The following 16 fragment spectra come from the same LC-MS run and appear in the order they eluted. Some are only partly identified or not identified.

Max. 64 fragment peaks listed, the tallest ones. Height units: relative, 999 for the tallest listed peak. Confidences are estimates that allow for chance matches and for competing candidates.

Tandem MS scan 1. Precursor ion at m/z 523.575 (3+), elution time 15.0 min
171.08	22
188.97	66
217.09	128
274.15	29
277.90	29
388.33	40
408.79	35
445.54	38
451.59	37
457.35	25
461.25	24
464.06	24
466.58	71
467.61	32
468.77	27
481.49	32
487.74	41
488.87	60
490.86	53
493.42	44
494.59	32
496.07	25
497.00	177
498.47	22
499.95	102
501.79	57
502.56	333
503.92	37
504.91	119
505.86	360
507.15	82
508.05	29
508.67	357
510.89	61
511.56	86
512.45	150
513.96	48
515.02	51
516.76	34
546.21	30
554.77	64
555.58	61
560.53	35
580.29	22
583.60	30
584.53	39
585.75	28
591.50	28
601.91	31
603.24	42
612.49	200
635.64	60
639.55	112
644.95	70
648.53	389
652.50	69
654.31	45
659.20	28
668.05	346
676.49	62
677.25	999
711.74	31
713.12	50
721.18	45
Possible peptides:
* SEEDM(+15.99)KGSED(+57.02)LKK (0.35)
* SEEDM(+15.99)KGSEDLK(+57.02)K (0.20)
* SEEDM(+15.99)K(+57.02)GSEDLKK (0.10)
* SEEDM(+15.99)KGSE(+57.02)DLKK (0.05)
Fragment assignments (first sequence): 677.25 = y11++; 668.05 = y11-H2O++; 612.49 = y10++; 217.09 = b2; 461.25 = b4

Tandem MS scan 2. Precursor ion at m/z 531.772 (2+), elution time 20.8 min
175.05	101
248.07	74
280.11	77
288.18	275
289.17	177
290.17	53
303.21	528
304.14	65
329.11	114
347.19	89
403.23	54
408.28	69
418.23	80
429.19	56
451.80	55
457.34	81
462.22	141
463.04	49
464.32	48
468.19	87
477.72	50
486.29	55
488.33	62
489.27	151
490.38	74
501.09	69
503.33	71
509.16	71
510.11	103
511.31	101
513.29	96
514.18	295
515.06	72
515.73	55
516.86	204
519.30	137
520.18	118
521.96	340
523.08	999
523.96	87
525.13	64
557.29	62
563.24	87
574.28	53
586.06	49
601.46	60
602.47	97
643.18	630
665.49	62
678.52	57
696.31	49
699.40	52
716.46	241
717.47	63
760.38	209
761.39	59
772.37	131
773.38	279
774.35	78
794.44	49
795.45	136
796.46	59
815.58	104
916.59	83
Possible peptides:
* C(+57.02)SVNLAN(+0.98)KR (0.99)
Theoretical neutral mass: 1061.5288 Da
Fragment assignments: 523.08 = precursor-H2O++; 303.21 = y2; 716.46 = y6; 760.38 = b7; 489.27 = y4; 329.11 = b3-H2O; 815.58 = y7; 175.05 = y1; 602.47 = y5; 347.19 = b3; 418.23 = y3; 248.07 = b2; 408.28 = y7++; 717.47 = y6 isotope; 557.29 = b5-NH3; 761.39 = b7 isotope; 451.80 = y8++; 574.28 = b5; 699.40 = y6-NH3

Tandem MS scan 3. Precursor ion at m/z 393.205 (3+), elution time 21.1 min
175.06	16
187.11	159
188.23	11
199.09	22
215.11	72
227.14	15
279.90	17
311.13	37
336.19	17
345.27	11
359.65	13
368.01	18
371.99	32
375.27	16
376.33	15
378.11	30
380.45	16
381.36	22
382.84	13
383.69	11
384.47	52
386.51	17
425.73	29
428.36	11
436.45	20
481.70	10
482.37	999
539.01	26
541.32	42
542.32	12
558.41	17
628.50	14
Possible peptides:
* TILNN(+0.98)GKTC(+57.02)R (0.60)
* TILN(+0.98)NGKTC(+57.02)R (0.40)
Fragment assignments (first sequence): 482.37 = y8++; 187.11 = a2; 215.11 = b2; 371.99 = b7++; 425.73 = y7++; 539.01 = y9++

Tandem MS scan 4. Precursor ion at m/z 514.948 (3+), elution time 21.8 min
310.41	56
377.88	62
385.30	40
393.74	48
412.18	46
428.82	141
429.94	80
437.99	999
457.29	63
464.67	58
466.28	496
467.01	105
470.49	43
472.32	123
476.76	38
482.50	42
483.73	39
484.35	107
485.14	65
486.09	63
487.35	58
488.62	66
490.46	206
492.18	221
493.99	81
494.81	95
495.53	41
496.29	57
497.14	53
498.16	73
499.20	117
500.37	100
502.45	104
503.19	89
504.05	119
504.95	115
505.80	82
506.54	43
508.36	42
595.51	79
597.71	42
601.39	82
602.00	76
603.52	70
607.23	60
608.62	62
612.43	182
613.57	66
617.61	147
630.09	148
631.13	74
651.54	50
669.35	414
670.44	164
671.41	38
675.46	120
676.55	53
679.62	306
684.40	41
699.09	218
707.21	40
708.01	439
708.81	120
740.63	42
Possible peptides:
* KPISADAK(+57.02)EVHYK (0.15)
* KPISAD(+57.02)AKEVHYK (0.10)
* KPISADAKEVH(+57.02)YK (0.10)
* K(+57.02)PISADAKEVHYK (0.05)
Fragment assignments (first sequence): 466.28 = y7++; 708.01 = y12++; 699.09 = b12++ or y12-H2O++; 490.46 = b9-H2O++; 612.43 = b6; 617.61 = b11++; 675.46 = y5; 499.20 = b9++; 613.57 = b6 isotope; 676.55 = y5 isotope

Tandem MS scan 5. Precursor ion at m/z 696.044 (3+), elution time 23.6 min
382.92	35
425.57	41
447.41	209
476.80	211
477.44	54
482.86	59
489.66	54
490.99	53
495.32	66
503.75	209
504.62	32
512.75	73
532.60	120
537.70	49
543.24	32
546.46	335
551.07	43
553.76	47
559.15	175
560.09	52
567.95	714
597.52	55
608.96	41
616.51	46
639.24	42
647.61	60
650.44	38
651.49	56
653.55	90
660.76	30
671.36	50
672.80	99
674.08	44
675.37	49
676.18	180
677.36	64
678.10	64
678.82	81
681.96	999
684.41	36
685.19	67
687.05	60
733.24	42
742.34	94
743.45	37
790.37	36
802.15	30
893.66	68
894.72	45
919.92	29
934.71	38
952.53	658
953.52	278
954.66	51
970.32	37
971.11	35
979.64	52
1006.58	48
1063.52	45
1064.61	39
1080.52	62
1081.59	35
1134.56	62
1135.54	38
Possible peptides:
* KK(+43.01)GQHAAEIQPLAQSHATK (0.35)
* (+43.01)-KKGQHAAEIQPLAQSHATK (0.30)
* K(+43.01)KGQHAAEIQPLAQSHATK (0.20)
Fragment assignments (first sequence): 567.95 = b10++; 952.53 = y9; 953.52 = y9 isotope; 476.80 = y9++; 447.41 = b8++; 503.75 = b9++; 559.15 = b10-H2O++ or b10-NH3++; 672.80 = b12++; 742.34 = y7; 653.55 = y18+++ or y12-NH3++; 1134.56 = b10; 1080.52 = y10; 979.64 = y18++; 671.36 = y6; 675.37 = b6-H2O; 1006.58 = b9; 1135.54 = b10 isotope; 743.45 = y7 isotope; 1081.59 = y10 isotope; 543.24 = y5; 919.92 = b17++

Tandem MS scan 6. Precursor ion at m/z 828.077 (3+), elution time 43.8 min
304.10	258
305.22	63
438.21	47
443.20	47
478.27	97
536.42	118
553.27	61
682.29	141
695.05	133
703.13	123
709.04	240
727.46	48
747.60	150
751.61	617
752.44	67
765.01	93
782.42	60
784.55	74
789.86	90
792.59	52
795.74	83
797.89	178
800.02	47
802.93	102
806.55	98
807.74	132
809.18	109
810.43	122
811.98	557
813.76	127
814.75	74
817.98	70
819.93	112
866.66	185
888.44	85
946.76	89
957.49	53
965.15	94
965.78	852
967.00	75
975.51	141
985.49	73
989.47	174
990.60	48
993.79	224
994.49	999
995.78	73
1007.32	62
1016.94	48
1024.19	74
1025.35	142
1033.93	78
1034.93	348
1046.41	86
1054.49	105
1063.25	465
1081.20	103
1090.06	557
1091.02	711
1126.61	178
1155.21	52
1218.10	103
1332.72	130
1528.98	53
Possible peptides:
* VMK(+57.02)HPTDLDASKITHGQFDER (0.40)
* VMKH(+57.02)PTDLDASKITHGQFDER (0.10)
* (+57.02)-VMKHPTDLDASKITHGQFDER (0.10)
* VM(+57.02)KHPTDLDASKITHGQFDER (0.05)
Fragment assignments (first sequence): 965.78 = y17++; 751.61 = y6 or b6; 1090.06 = b19++; 304.10 = y2; 1126.61 = y19++; 989.47 = y8; 747.60 = b13++; 1025.35 = y18-H2O++; 682.29 = b12-H2O++; 695.05 = y12++; 536.42 = b4-NH3; 809.18 = y14++; 1081.20 = b19-H2O++; 888.44 = y7; 727.46 = b19+++; 990.60 = y8 isotope; 800.02 = y14-H2O++

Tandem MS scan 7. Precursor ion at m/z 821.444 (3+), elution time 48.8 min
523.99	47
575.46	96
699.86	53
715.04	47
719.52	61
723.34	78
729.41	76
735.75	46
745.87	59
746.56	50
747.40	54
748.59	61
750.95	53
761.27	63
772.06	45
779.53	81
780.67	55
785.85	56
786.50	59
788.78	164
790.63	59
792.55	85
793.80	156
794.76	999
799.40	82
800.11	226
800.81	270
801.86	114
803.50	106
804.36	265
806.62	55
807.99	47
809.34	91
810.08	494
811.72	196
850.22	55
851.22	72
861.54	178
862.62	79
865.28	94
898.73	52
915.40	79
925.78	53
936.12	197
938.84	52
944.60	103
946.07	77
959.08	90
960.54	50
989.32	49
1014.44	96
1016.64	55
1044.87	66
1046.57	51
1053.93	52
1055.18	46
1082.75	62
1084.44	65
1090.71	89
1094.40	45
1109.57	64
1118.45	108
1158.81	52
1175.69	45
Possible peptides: unknown

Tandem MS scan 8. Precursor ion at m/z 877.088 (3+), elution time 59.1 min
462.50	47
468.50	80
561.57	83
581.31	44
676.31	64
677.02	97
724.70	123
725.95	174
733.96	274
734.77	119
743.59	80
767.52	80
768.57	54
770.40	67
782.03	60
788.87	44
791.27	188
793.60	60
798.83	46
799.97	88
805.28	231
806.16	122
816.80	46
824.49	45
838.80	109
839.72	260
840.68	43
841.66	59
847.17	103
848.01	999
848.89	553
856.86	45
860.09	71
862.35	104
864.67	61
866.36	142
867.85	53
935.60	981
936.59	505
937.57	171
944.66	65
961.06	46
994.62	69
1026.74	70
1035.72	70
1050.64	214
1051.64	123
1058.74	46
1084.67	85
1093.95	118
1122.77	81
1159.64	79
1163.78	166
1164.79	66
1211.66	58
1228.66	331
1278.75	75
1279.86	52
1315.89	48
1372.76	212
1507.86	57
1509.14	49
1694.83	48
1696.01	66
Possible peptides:
* TDLNHENLK(+57.02)GGDDLDPNYVLSSR (0.45)
* TDLNHENLKGGD(+57.02)DLDPNYVLSSR (0.20)
Fragment assignments (first sequence): 848.01 = b15++; 935.60 = y8; 936.59 = y8 isotope; 733.96 = b13++; 805.28 = y21+++; 1050.64 = y9; 725.95 = y13++; 1163.78 = y10; 1051.64 = y9 isotope; 1093.95 = y19++; 847.17 = y15++; 1084.67 = b19++ or y19-H2O++; 561.57 = y5; 1122.77 = b9; 767.52 = y20+++; 468.50 = y8++; 1278.75 = y11; 1164.79 = y10 isotope; 944.66 = b17-H2O++; 1507.86 = y14; 1279.86 = y11 isotope; 1694.83 = b15; 462.50 = y4; 824.49 = b7; 581.31 = b5

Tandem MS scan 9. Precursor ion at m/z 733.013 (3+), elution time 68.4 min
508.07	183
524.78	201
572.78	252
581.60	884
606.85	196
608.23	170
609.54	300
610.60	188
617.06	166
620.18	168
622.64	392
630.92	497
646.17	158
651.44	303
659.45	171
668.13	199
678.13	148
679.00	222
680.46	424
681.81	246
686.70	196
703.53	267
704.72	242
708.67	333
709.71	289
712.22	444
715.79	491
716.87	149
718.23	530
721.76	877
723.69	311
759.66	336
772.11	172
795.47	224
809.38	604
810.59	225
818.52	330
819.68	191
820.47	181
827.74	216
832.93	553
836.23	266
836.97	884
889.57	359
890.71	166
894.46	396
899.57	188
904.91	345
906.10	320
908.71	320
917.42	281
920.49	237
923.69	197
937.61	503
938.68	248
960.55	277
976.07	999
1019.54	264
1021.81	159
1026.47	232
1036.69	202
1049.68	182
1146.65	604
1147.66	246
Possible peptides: no reliable match

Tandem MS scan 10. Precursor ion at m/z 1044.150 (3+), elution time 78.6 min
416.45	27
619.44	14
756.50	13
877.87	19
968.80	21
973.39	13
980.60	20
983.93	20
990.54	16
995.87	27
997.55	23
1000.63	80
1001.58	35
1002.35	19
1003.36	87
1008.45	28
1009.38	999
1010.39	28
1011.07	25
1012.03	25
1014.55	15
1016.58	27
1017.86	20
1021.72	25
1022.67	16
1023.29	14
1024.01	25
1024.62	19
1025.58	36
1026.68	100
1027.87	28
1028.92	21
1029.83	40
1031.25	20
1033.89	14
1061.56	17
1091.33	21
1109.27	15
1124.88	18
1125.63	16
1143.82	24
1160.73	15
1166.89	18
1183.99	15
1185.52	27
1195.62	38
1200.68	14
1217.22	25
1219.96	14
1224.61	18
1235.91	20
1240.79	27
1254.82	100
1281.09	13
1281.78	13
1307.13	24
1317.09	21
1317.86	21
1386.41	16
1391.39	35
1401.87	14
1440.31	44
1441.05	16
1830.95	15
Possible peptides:
* (+57.02)-MKEEEVEALLAGQEDSNGC(+57.02)INYEAFVK (0.15)
* MKEEE(+57.02)VEALLAGQEDSNGC(+57.02)INYEAFVK (0.05)
* MKEEEVE(+57.02)ALLAGQEDSNGC(+57.02)INYEAFVK (0.05)
Fragment assignments (first sequence): 1003.36 = b8; 1008.45 = y18++

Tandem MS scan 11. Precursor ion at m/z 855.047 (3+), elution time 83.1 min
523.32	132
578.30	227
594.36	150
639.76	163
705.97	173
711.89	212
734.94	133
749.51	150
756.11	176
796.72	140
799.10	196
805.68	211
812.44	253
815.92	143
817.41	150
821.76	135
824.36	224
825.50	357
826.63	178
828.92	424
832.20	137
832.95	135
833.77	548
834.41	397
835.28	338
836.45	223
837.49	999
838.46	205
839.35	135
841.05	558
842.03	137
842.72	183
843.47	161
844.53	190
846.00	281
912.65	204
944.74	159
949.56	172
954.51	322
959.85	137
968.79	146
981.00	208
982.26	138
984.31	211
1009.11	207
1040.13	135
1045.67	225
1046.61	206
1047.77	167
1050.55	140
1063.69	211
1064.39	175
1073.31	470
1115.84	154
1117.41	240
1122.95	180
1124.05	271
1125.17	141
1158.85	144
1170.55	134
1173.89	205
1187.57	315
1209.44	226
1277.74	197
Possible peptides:
* FTAVEDQYYC(+57.02)VDC(+57.02)YK(+43.01)NFVAK (0.90)
Theoretical neutral mass: 2562.1195 Da
Fragment assignments: 1073.31 = y16++; 954.51 = b8; 1187.57 = y9; 1124.05 = b17++; 1117.41 = b9; 578.30 = y5; 805.68 = y12++; 912.65 = y7; 749.51 = y6; 1050.55 = b16++; 1170.55 = y9-NH3

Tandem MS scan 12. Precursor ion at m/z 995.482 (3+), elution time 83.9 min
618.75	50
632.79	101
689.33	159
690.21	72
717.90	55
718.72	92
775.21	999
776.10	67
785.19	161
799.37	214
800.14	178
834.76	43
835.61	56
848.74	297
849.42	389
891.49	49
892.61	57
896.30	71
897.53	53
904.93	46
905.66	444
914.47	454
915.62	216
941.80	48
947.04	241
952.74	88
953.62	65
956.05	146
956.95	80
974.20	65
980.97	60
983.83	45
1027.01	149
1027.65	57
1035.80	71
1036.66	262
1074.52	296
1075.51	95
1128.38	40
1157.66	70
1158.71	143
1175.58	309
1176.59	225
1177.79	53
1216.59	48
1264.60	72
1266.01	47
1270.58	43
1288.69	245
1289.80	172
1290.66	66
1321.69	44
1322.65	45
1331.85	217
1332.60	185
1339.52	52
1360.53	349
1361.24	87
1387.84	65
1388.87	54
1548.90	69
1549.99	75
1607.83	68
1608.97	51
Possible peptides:
* AGH(+57.02)PFMWNEHLGYVLTC(+57.02)PSNLGTGLR (0.10)
* AGHPFM(+57.02)WNEHLGYVLTC(+57.02)PSNLGTGLR (0.10)
* AGHPFMWNEH(+57.02)LGYVLTC(+57.02)PSNLGTGLR (0.10)
* AGHPFMWNE(+57.02)HLGYVLTC(+57.02)PSNLGTGLR (0.05)
Fragment assignments (first sequence): 914.47 = y9; 905.66 = b15++; 1360.53 = b11-NH3; 1175.58 = y11; 848.74 = b14++; 1074.52 = y10; 1288.69 = y12; 947.04 = b16-H2O++ or y24-H2O+++; 1176.59 = y11 isotope; 1331.85 = y23++; 915.62 = y9 isotope; 799.37 = b13++ or y8-H2O; 1289.80 = y12 isotope; 689.33 = b11++; 1027.01 = b17-H2O++; 956.05 = b16++; 632.79 = b10++; 1075.51 = y10 isotope; 1264.60 = b10; 1157.66 = y11-H2O; 1607.83 = y15; 1387.84 = y13; 1388.87 = y13 isotope; 1608.97 = y15 isotope

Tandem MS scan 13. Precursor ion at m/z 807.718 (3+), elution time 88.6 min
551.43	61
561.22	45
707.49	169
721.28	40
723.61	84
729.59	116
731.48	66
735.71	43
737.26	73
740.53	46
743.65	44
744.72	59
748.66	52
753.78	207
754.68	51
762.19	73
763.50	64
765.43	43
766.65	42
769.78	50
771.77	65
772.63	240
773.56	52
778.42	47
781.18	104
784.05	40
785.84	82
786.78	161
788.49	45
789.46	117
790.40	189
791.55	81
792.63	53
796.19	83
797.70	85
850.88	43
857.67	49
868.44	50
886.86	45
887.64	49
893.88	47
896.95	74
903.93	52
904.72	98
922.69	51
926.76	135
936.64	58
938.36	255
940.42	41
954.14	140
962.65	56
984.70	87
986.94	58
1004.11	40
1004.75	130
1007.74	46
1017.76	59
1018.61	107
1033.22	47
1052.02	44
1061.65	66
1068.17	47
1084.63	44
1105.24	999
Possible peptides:
* LVSSENFDDYMK(+57.02)EVGVGFATR (0.10)
* LVSSENFDDYM(+57.02)KEVGVGFATR (0.10)
* LVSSENFDDYMKE(+57.02)VGVGFATR (0.05)
Fragment assignments (first sequence): 1105.24 = y19++; 707.49 = y7; 789.46 = y8-NH3; 551.43 = y5

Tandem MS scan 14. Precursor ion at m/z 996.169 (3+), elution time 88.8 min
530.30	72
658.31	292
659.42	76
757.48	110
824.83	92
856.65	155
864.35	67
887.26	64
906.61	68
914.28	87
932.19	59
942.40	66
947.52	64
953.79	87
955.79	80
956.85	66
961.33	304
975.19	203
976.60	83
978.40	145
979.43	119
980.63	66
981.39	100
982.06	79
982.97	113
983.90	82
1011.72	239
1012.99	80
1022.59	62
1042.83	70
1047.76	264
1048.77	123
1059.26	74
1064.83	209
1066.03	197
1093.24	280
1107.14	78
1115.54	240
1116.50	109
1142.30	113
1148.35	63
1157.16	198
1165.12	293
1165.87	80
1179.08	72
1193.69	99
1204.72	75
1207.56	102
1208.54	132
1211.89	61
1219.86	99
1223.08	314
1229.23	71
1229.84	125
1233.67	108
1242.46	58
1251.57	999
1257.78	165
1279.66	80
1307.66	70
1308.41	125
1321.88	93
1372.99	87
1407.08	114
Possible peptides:
* VSDAISTQYPVVDH(+57.02)EFDAVVVGAGGAGLR (0.25)
* VSDAISTQYPVVDHEFD(+57.02)AVVVGAGGAGLR (0.15)
* VSDAISTQYPVVD(+57.02)HEFDAVVVGAGGAGLR (0.15)
* VSDAISTQYPVVDHE(+57.02)FDAVVVGAGGAGLR (0.15)
Fragment assignments (first sequence): 1251.57 = y24++; 1165.12 = b21++; 658.31 = y8; 1093.24 = y21++; 1115.54 = b20++; 1011.72 = y20++; 1157.16 = y22++; 1257.78 = b24++; 856.65 = y10; 1407.08 = b28++; 757.48 = y9; 1207.56 = y23++; 981.39 = b17++; 1193.69 = b22++; 1321.88 = b26++; 955.79 = y11; 659.42 = y8 isotope; 530.30 = y6; 1229.23 = b23++; 1307.66 = y25++; 947.52 = b9-H2O

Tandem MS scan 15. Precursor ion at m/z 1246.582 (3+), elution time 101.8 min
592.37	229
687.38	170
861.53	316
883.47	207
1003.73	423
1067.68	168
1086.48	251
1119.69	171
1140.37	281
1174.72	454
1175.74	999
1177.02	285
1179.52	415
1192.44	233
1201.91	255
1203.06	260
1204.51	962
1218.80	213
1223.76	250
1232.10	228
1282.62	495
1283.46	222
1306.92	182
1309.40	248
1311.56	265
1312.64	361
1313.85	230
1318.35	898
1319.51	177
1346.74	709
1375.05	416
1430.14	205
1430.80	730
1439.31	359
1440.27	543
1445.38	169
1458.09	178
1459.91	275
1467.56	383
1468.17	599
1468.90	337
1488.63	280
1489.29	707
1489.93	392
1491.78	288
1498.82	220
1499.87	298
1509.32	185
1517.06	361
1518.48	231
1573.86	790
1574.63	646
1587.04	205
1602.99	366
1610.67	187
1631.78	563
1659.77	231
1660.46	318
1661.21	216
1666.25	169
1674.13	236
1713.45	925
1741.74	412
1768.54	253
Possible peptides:
* AGQYD(+57.02)GLVELATIC(+57.02)ALC(+57.02)NDSSLDFNETKGVYEK (0.25)
* AGQYDGLVE(+57.02)LATIC(+57.02)ALC(+57.02)NDSSLDFNETKGVYEK (0.10)
Fragment assignments (first sequence): 1175.74 = y20++; 1318.35 = y23++; 1573.86 = y28++; 1282.62 = y22++; 1174.72 = b11; 1003.73 = y17++; 1375.05 = y24++; 1741.74 = y30++; 1439.31 = y25++; 861.53 = b8; 1488.63 = y26++; 1311.56 = y11-H2O; 1086.48 = b10-NH3 or y19-H2O++; 1659.77 = y29++; 592.37 = b5; 1232.10 = y21++; 1430.14 = y25-H2O++; 1458.09 = b26++; 1067.68 = y9

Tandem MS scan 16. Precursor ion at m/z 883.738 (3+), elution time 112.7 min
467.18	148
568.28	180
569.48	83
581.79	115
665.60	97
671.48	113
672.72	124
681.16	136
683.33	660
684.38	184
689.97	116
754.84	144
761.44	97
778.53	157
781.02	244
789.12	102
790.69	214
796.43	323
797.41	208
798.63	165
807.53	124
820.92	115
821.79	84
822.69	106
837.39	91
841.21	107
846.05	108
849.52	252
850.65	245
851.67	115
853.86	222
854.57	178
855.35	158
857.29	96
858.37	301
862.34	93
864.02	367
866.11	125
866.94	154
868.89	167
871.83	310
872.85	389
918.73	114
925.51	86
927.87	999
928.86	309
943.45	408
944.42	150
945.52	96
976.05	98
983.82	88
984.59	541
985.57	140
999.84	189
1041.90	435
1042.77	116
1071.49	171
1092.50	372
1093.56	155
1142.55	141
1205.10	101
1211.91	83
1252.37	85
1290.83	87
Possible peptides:
* (+57.02)-ATAEQLKTVMDDFAQFLDTC(+57.02)C(+57.02)K (0.20)
* ATAE(+57.02)QLKTVMDDFAQFLDTC(+57.02)C(+57.02)K (0.15)
* ATAEQLKTVM(+57.02)DDFAQFLDTC(+57.02)C(+57.02)K (0.10)
* ATAEQLKTVMD(+57.02)DFAQFLDTC(+57.02)C(+57.02)K (0.10)
Fragment assignments (first sequence): 927.87 = b16++; 683.33 = y5; 1041.90 = b18++; 943.45 = y7; 1092.50 = b19++; 796.43 = y6; 797.41 = y6 isotope; 684.38 = y5 isotope; 568.28 = y4; 1071.49 = y8; 944.42 = y7 isotope; 467.18 = y3; 1142.55 = y9; 681.16 = b12++; 671.48 = b6; 1252.37 = b21++ or y21-H2O++; 569.48 = y4 isotope

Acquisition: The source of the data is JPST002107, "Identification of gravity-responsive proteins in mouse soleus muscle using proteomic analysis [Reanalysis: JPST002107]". The sample material stems from Mus musculus. Soleus muscle proteins, apparently split into soluble and insoluble fractions, tryptic digestion, LC-MS/MS data-dependent acquisition on LTQ Orbitrap Elite; Mascot search against UniProt, 1% FDR; label-free quantification in Progenesis. Sample conditions: strain: C57BL/6J; material: soleus muscle; treatment: hypergravity. Peptides were generated by digestion with trypsin. The measurements were made on LTQ Orbitrap Elite. Fragment masses are of low resolution, good to about 0.5 m/z.